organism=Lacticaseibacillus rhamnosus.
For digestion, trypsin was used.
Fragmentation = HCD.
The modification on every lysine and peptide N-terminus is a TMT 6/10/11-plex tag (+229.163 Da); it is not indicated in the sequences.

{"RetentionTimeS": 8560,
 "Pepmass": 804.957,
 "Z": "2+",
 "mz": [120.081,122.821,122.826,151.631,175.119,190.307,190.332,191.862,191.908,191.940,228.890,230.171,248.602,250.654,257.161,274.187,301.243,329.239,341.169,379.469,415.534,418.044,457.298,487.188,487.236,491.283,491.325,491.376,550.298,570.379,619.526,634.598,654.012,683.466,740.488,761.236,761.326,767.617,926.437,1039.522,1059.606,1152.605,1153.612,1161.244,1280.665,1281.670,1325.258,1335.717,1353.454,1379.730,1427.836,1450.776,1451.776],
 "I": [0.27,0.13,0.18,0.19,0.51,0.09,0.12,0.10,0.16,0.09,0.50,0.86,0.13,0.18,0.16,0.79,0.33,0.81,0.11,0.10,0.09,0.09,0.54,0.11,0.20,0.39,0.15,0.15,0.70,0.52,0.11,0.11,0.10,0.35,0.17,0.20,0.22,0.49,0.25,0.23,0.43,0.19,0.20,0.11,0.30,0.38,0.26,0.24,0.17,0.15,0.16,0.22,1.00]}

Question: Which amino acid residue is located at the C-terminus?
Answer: That is arginine (R).

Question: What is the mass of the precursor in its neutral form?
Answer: Computed: 1607.899 Da. Method: (m/z − 1.00728) × 2.

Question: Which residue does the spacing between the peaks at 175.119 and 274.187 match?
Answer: Gap: 99.068 | Match: valine (V) | Residue mass: 99.068

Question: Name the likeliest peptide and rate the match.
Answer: VQLIGFGN(+0.98)FEVR (prob. 99%)

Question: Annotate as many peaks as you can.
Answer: 120.08 imm(F); 175.12 y1; 230.17 cleaved tag; 257.16 y2-NH3; 274.19 y2; 301.24 a1; 329.24 b1; 457.30 b2; 550.30 y4; 570.38 b3; 683.47 b4; 740.49 b5; 926.44 y8; 1039.52 y9; 1059.61 b8; 1152.61 y10; 1153.61 y10 isotope; 1280.67 y11; 1281.67 y11 isotope; 1335.72 b10

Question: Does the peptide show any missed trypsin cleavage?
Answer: None were missed.

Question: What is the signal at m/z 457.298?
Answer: Ion: b2. m/z: 457.298. Corresponds to the first 2 residues (VQ), charge 1+.